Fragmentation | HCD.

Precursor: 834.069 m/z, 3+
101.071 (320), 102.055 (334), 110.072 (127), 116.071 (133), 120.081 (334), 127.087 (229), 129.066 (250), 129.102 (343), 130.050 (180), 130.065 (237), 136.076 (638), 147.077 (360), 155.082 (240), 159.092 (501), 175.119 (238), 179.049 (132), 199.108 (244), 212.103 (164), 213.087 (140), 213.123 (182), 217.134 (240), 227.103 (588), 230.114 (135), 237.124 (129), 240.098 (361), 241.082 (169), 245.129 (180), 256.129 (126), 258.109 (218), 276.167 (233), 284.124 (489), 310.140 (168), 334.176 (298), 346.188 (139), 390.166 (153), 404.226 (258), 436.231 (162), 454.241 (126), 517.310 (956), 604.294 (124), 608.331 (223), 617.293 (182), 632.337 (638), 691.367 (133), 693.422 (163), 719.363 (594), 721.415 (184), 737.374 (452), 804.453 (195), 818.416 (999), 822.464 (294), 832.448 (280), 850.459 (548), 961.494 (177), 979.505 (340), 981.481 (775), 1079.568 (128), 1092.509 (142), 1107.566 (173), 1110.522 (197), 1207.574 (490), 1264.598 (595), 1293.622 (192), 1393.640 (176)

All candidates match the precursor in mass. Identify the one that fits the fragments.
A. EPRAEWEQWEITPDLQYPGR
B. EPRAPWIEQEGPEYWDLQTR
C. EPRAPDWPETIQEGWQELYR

B, that is, EPRAPWIEQEGPEYWDLQTR.

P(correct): 99%
Identified fragments:
- Q immonium, 101.071
- a_1, 102.055
- int. GP-CO, 127.087
- Y immonium, 136.076
- int. GP, 155.082
- W immonium, 159.092
- y_1, 175.119
- a_2, 199.108
- int. QT-H2O, 212.103
- b_2, 227.103
- int. QT, 230.114
- int. EQ-H2O, 240.098
- int. EQ, 258.109
- y_2, 276.167
- int. EGP, 284.124
- int. PEY, 390.166
- y_3, 404.226
- b_4-H2O, 436.231
- b_4, 454.241
- y_4, 517.310
- y_9++, 604.294
- int. PRAPW, 608.331
- y_5, 632.337
- b_6-H2O, 719.363
- int. PRAPWI, 721.415
- b_6, 737.374
- y_6, 818.416
- a_7, 822.464
- b_7-H2O, 832.448
- b_7, 850.459
- b_8-H2O, 961.494
- b_8, 979.505
- y_7, 981.481
- a_9, 1079.568
- y_8-H2O, 1092.509
- b_9, 1107.566
- y_8, 1110.522
- y_9, 1207.574
- y_10, 1264.598
- b_11, 1293.622
- y_11, 1393.640